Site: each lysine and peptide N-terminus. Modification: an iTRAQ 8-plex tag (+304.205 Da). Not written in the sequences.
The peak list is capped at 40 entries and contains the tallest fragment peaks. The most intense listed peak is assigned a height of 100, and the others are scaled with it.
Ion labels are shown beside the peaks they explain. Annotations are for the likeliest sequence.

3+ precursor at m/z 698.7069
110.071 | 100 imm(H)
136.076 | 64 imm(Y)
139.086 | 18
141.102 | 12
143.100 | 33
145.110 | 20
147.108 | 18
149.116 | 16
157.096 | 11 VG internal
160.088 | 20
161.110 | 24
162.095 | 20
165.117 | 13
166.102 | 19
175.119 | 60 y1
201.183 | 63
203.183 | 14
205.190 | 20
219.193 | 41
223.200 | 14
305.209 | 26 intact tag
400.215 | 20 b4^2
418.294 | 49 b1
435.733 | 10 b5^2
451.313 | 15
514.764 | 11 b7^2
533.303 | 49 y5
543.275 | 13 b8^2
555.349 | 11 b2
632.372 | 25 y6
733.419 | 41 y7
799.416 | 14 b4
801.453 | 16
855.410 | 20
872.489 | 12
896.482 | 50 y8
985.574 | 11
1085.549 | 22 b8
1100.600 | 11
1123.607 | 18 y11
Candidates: {"IHEDATGGIYTVGVTTR": "99%"}
Explained intensity: 57%
Cleavages seen: 12 of 16
Order taken from the database: E3-D4, G13-T16

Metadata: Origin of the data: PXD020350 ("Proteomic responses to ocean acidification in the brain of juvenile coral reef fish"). Sample: Acanthochromis polyacanthus. The protein sample was treated with trypsin for digestion. MS instrument: Q Exactive HF.